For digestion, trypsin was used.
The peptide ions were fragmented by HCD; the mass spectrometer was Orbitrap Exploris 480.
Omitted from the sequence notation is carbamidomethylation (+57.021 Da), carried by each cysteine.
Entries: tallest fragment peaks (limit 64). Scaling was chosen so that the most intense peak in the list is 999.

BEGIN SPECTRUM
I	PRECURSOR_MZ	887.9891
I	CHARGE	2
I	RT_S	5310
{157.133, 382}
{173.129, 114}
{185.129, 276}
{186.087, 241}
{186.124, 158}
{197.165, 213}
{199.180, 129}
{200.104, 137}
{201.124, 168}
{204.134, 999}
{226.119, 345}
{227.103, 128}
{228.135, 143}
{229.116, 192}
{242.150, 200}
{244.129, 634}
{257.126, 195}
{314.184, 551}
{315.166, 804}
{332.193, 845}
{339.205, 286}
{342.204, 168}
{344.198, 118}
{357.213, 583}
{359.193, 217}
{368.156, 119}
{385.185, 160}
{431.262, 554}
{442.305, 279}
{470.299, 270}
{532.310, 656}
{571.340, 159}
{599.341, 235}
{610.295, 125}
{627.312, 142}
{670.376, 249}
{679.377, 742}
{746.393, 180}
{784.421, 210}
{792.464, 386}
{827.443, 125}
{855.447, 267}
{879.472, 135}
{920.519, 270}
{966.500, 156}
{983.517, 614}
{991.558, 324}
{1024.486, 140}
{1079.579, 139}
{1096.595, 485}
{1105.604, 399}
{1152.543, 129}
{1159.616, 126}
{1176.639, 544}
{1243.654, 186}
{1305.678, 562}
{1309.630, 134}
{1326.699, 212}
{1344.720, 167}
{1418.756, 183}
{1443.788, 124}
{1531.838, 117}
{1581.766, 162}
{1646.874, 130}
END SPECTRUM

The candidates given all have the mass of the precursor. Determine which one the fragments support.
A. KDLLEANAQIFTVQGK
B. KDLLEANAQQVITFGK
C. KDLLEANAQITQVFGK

A, that is, KDLLEANAQIFTVQGK.

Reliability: 99%
Fragment annotation:
| m/z | ion |
|---|---|
| 204.134 | y2 |
| 332.193 | y3 |
| 431.262 | y4 |
| 532.310 | y5 |
| 679.377 | y6 |
| 792.464 | y7 |
| 920.519 | y8 |
| 991.558 | y9 |
| 1105.604 | y10 |
| 1176.639 | y11 |
| 1305.678 | y12 |
| 1418.756 | y13 |
| 1531.838 | y14 |
| 1646.874 | y15 |
| 244.129 | b2 |
| 357.213 | b3 |
| 470.299 | b4 |
| 599.341 | b5 |
| 670.376 | b6 |
| 784.421 | b7 |
| 855.447 | b8 |
| 983.517 | b9 |
| 1096.595 | b10 |
| 1243.654 | b11 |
| 1344.720 | b12 |
| 1443.788 | b13 |
| 186.124 | y2-H2O |
| 314.184 | y3-H2O |
| 315.166 | y3-NH3 |
| 1159.616 | y11-NH3 |
| 226.119 | b2-H2O |
| 227.103 | b2-NH3 |
| 339.205 | b3-H2O |
| 966.500 | b9-NH3 |
| 1079.579 | b10-NH3 |
| 1326.699 | b12-H2O |
| 442.305 | a4 |
| 879.472 | precursor-NH3 2+ |
| 173.129 | internal TV-CO |
| 186.087 | internal AN |
| 200.104 | internal AQ |
| 201.124 | internal TV |
| 228.135 | internal VQ |
| 242.150 | internal QI |
| 257.126 | internal ANA |
| 342.204 | internal DLL |
| 385.185 | internal ANAQ |
Probable second peptide in the scan: ALAGGAQGVLQIGTTAVQNQTANHPDK (3+, m/z 887.46): b2 185.129, y3 359.193, y5 610.295, y9 1024.486, y10 1152.543, y15 1581.766